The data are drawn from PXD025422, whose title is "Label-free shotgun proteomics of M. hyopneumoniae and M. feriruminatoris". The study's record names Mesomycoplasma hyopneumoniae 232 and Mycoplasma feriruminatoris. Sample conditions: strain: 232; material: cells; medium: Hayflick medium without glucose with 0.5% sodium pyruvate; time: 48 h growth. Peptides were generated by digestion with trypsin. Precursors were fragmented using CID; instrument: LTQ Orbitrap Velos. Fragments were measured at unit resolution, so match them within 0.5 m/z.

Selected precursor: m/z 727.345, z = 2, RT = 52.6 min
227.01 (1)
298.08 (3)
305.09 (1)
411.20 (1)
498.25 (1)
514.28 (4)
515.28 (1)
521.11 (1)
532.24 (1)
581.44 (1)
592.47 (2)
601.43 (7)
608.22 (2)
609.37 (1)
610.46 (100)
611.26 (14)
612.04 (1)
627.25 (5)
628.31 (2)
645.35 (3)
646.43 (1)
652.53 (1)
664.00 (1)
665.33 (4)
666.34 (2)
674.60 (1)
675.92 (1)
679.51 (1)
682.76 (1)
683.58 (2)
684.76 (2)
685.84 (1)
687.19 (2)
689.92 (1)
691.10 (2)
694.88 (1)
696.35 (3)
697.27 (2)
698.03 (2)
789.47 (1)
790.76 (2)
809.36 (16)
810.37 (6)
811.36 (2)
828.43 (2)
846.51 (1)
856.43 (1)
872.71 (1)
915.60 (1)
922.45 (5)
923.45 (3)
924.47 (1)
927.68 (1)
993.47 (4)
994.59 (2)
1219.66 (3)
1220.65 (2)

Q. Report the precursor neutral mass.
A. 1452.675 Da; that is (m/z − 1.00728) times 2.

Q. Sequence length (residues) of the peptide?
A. 15 residues in total.

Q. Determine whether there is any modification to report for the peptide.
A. No, none to report.

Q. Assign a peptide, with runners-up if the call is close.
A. SFPEALSGGSTDSAK
Certainty: 0.99
Alternative assignments: nothing close

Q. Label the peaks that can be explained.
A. {"610.46": "y13++", "809.36": "y9+", "601.43": "y13-H2O++", "810.37": "y9+ isotope", "627.25": "b6-H2O+", "922.45": "y10+", "514.28": "b5-H2O+", "993.47": "y11+", "665.33": "y7+", "1219.66": "y13+", "923.45": "y10+ isotope", "645.35": "b6+", "994.59": "y11+ isotope", "608.22": "y6+", "1220.65": "y13+ isotope", "628.31": "b6-H2O+ isotope", "666.34": "y7+ isotope", "646.43": "b6+ isotope", "515.28": "b5-H2O+ isotope"}

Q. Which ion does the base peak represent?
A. That's y13++ at m/z 610.46, in other words the last 13 residues (PEALSGGSTDSAK), charge 2+.

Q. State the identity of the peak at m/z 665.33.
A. m/z: 665.33 | Ion: y7+ | Description: the last 7 residues (GSTDSAK), charge 1+

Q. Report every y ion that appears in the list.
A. y6, y7, y9, y10, y11 and y13.